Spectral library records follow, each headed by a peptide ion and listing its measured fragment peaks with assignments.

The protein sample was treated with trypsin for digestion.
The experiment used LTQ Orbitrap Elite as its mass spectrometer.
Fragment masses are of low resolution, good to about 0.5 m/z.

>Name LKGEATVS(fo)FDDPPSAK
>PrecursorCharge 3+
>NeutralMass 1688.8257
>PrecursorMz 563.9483
mz|rel. int.|annotation
245.02|6|
250.23|10|b5++ or y5++
318.75|4|
327.26|3|
338.17|4|
360.15|7|
375.72|7|
384.83|6|
390.03|4|
402.15|10|y4
415.20|4|
428.37|6|b4
429.71|9|y8-H2O++
438.74|13|y8++
449.24|7|
458.24|5|
467.15|12|
469.40|6|
474.95|15|
478.27|7|
481.34|10|
484.29|5|
486.09|4|
487.19|10|y9-H2O++
488.42|5|
499.27|100|y5 or b5
500.19|5|
515.81|10|
518.84|5|
523.76|6|
529.97|13|b10-H2O++
533.95|6|
536.49|12|
537.48|11|
538.76|28|b10++
571.67|4|
578.12|4|
582.27|9|b6-H2O
587.36|4|
596.17|33|y11++ or b11++
597.14|5|
600.35|20|b6
601.69|3|
614.27|41|y6
622.92|4|
629.14|4|
649.31|3|
681.38|6|b7-H2O
687.58|4|
689.00|4|
693.21|6|
699.39|42|b7
700.32|5|b7 isotope
711.35|5|y7-H2O
722.37|6|
727.57|5|
729.49|50|y7
753.43|4|
768.56|10|
814.43|12|b8
876.42|16|y8
973.48|8|
991.50|20|y9
1191.72|7|
Certainty: 90%